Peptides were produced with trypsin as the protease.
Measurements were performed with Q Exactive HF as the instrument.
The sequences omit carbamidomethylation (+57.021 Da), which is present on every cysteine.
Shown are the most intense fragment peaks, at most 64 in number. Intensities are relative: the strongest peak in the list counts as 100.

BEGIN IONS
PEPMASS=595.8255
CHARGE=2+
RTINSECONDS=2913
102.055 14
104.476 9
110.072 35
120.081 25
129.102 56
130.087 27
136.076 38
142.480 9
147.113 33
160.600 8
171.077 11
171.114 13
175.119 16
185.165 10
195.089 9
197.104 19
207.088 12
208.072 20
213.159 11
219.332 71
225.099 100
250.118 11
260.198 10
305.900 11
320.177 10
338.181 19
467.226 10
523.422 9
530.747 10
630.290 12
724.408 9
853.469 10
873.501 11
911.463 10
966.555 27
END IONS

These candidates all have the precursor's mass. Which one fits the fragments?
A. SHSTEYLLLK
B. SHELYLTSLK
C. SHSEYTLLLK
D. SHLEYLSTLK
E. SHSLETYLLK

The answer is SHLEYLSTLK, option D. b and y ions matched in the spectrum: 4 for A, 6 for B, 4 for C, 8 for D and 4 for E.

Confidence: very strong
Annotation:
225.099  b2
129.102  y1-18
136.076  immonium Y
110.072  immonium H
147.113  y1
966.555  y8
130.087  y1-17
197.104  a2
338.181  b3
102.055  immonium E
207.088  b2-18
630.290  b5
467.226  b4
853.469  y7
260.198  y2